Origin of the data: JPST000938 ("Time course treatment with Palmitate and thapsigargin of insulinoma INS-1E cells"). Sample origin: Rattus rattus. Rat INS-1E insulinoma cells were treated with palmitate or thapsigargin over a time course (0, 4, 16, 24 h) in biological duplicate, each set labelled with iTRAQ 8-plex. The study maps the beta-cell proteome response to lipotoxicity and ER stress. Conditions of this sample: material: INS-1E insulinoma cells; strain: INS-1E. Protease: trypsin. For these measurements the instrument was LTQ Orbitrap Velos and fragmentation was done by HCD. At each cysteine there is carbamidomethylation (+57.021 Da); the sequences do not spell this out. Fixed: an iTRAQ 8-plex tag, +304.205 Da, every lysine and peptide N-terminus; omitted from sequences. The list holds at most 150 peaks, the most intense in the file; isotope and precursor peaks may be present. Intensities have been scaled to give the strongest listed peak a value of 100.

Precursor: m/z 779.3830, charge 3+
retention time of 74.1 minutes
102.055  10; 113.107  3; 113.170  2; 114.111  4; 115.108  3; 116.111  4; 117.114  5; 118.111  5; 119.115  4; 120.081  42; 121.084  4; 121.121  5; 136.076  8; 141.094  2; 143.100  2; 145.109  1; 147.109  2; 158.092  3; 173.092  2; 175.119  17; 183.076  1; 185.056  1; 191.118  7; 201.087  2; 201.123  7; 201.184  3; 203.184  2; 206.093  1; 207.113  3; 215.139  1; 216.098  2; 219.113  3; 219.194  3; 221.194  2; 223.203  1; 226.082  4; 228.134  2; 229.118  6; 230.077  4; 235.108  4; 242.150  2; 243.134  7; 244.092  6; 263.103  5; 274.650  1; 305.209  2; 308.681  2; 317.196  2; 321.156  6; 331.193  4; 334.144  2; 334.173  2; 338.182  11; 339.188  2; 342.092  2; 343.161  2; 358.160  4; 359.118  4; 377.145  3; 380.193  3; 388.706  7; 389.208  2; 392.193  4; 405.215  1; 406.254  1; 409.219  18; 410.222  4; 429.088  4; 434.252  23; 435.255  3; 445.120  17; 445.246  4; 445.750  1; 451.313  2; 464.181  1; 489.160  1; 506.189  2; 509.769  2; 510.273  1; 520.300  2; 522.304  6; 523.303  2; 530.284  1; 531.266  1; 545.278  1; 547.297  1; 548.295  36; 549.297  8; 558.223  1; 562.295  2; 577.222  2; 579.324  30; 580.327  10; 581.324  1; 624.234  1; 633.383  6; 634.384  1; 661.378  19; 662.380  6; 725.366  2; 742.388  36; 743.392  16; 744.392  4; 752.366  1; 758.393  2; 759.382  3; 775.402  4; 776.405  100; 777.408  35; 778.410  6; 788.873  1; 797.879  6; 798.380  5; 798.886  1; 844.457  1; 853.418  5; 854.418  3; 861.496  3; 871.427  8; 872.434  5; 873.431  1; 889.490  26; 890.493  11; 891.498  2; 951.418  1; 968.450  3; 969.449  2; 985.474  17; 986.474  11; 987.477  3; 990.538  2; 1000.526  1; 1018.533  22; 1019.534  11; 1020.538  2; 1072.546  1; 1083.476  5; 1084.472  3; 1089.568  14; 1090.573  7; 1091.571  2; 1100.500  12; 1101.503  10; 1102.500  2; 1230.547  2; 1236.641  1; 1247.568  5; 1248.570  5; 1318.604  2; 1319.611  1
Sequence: ENIDIEAFDNEYGLAYR
P(correct): 0.99
Other contenders: none found
Formula: C97[13C]7H154N25[15N]O35
Precursor mass error: -0.1 ppm
Matched intensity: 84%
Bond coverage: 16 of 16
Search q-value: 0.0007
Order taken from the database: none
Assignments: 175.119: y1, 338.182: y2, 409.219: y3, 522.304: y4, 579.324: y5, 742.388: y6, 871.427: y7, 985.474: y8, 1100.500: y9, 1247.568: y10, 1318.604: y11, 434.252: b1, 548.295: b2, 661.378: b3, 776.405: b4, 889.490: b5, 1018.533: b6, 1089.568: b7, 1236.641: b8, 158.092: y1-NH3, 321.156: y2-NH3, 392.193: y3-NH3, 562.295: y5-NH3, 725.366: y6-NH3, 853.418: y7-H2O, 968.450: y8-NH3, 1083.476: y9-NH3, 1230.547: y10-NH3, 530.284: b2-H2O, 531.266: b2-NH3, 758.393: b4-H2O, 759.382: b4-NH3, 1000.526: b6-H2O, 1072.546: b7-NH3, 520.300: a2, 633.383: a3, 861.496: a5, 990.538: a6, 173.092: int EA-CO, 183.076: int EA-H2O, 191.118: int AF-CO, 201.087: int EA, 201.123: int ID-CO, 207.113: int AY-CO, 215.139: int IE-CO, 216.098: int NE-CO, 219.113: int AF, 226.082: int NE-H2O, 228.134: int NI, 229.118: int ID, 230.077: int DN, 235.108: int AY, 242.150: int GLA, 243.134: int IE, 244.092: int NE, 263.103: int FD, 334.144: int AFD, 334.173: int YGL, 343.161: int NID, 358.160: int DIE, 359.118: int DNE, 377.145: int FDN, 405.215: int YGLA, 464.181: int NEYG, 506.189: int FDNE, 102.055: Imm-E, 136.076: Imm-Y, 305.209: tag ion, 113.107: reporter ion, 114.111: reporter ion, 115.108: reporter ion, 116.111: reporter ion, 117.114: reporter ion, 118.111: reporter ion, 119.115: reporter ion, 121.121: reporter ion, 339.188: y2 13C, 410.222: y3 13C, 435.255: b1 13C, 523.303: y4 13C, 549.297: b2 13C, 580.327: y5 13C, 581.324: y5 13C2, 634.384: a3 13C, 662.380: b3 13C, 743.392: y6 13C, 744.392: y6 13C2, 777.408: b4 13C, 778.410: b4 13C2, 854.418: y7-H2O 13C, 872.434: y7 13C, 873.431: y7 13C2, 890.493: b5 13C, 891.498: b5 13C2, 969.449: y8-NH3 13C, 986.474: y8 13C, 987.477: y8 13C2, 1019.534: b6 13C, 1020.538: b6 13C2, 1084.472: y9-NH3 13C, 1090.573: b7 13C, 1091.571: b7 13C2, 1101.503: y9 13C, 1102.500: y9 13C2, 1248.570: y10 13C, 1319.611: y11 13C